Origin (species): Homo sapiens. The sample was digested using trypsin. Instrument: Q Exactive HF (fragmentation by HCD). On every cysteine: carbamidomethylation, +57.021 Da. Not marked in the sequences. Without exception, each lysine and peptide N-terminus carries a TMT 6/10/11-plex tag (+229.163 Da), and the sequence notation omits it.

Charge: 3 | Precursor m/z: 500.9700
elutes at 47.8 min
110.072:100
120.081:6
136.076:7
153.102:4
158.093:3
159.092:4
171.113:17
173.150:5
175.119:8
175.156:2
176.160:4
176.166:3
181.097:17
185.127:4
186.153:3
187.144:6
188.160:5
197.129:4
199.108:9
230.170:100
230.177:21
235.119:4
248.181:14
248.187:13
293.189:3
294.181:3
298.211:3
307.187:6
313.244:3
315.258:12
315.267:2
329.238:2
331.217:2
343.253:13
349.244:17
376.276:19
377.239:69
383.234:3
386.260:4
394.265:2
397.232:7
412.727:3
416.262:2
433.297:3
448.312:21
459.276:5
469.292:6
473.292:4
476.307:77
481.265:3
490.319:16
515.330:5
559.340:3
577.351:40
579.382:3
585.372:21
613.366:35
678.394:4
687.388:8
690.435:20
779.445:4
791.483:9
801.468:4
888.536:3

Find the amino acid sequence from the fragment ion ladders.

Given a precursor m/z of 500.9700 and a charge of 3+, the neutral mass equals 1499.888 Da.

Here is the y series, read from the C-terminus and starting from water plus a proton (19.018):
y1 376.276: +357.258 = K(+229.16)
y2 490.319: +114.043 = N
y3 577.351: +87.032 = S
y4 690.435: +113.084 = L/I
y5 791.483: +101.048 = T
y6 888.536: +97.053 = P
From the final y ion to the whole peptide (MH+): 612.36 = unidentified residues

b series | from N-terminus | start H+ (1.007):
b1 377.239: +376.232 = F with the terminal +229.16
b2 476.307: +99.068 = V
b3 613.366: +137.059 = H

Calculated mass 1499.887 Da; matched peptide FVHPTLSNK. Note that the steps do not separate L from I.

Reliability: 99%
Peak assignments:
110.072  immonium H
120.081  immonium F
171.113  PT-28 internal
181.097  PT-18 internal
199.108  PT internal
230.170  tag ion
235.119  HP internal
307.187  b3^2+
349.244  a1
376.276  y1
377.239  b1
397.232  b5-18^2+
448.312  a2
473.292  y2-17
476.307  b2
490.319  y2
559.340  y3-18
577.351  y3
585.372  a3
613.366  b3
690.435  y4
791.483  y5
888.536  y6